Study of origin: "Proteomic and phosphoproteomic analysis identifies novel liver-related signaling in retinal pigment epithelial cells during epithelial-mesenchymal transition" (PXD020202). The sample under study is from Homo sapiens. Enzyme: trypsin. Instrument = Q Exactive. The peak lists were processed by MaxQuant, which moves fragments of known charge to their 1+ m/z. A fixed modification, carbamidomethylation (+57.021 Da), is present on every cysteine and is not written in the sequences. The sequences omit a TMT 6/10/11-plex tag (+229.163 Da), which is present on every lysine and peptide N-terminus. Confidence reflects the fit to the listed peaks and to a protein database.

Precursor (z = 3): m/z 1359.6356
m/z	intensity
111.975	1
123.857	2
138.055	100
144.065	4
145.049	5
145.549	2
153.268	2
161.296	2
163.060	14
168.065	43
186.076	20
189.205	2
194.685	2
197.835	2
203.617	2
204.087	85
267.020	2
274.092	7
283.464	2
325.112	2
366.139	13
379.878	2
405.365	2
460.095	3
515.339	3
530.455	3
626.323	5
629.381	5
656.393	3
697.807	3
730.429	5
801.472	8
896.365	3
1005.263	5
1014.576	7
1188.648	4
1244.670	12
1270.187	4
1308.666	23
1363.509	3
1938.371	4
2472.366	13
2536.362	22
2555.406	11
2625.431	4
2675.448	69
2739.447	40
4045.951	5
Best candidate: VSVNTAN[Glycan:HexNAc2Hex7]VTLGPQLM[Oxidation]EVTVYR
Assignment confidence: 0.90
Alternatives: n/a
Chemical formula: C166[13C]4H283N30[15N]O80S
Calculated monoisotopic mass: 4075.8855 Da
Error: -0.1 ppm
Matched intensity: 67%
Backbone bonds with an ion: 7 of 20
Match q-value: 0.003
From protein: Transmembrane glycoprotein NMB (GPNMB, Q14956)
Organism: Homo sapiens
Stretches of unproven order: V1-V3, N7-V8, T9-L10, P12-R21
Peak annotations: 138.055 = oxonium HexNAc fragment | 204.087 = oxonium HexNAc | 168.065 = oxonium HexNAc-2H2O | 2739.447 = Y1 | 1308.666 = y11 | 2536.362 = Y0 | 186.076 = oxonium HexNAc-H2O | 366.139 = oxonium HexHexNAc | 1244.670 = y11-CH4SO | 801.472 = b6 | 1014.576 = b8 | 629.381 = b4 | 626.323 = y10^2 | 730.429 = b5 | 144.065 = oxonium HexNAc fragment | 515.339 = b3